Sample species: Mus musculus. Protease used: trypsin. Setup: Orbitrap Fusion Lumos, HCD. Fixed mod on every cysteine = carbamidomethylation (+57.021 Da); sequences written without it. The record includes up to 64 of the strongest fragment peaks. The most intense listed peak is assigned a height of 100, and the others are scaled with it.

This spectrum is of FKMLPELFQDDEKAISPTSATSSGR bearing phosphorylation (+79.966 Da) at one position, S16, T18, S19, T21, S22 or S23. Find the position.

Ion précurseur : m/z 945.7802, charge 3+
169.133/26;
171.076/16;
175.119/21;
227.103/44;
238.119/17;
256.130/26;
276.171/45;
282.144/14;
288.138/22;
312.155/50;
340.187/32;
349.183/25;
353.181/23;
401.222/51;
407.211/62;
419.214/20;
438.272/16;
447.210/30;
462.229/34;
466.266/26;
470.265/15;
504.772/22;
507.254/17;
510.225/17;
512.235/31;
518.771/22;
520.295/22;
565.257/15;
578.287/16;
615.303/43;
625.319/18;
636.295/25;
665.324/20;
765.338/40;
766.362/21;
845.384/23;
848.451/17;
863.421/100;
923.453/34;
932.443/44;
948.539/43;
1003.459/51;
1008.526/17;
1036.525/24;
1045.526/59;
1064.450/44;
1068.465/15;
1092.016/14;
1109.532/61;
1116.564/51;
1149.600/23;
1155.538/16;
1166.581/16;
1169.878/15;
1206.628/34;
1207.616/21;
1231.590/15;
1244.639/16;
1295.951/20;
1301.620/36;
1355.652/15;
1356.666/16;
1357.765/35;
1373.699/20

The modification is located at S16, i.e. FKMLPELFQDDEKAIS[+79.9663]PTSATSSGR. S16, not T18, is consistent with y8 at 766.362 and y9 at 863.421. S16, not S19, is consistent with y7 at 665.324, y8 at 766.362 and y9 at 863.421. Fits S16, not T21: y7 at 665.324, y8 at 766.362 and y9 at 863.421.

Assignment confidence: 99%
Fragment matches: [(175.119, "y1"), (276.171, "b2"), (340.187, "int. LPE"), (407.211, "b3"), (507.254, "y5"), (520.295, "b4"), (578.287, "y6"), (625.319, "b10^2+"), (665.324, "y7"), (766.362, "y8"), (863.421, "y9"), (932.443, "y10-98"), (1045.526, "y11-98"), (1109.532, "y21-98^2+"), (1116.564, "y12-98"), (1166.581, "b21-98^2+"), (1231.590, "y23-98^2+"), (1373.699, "y14-98")]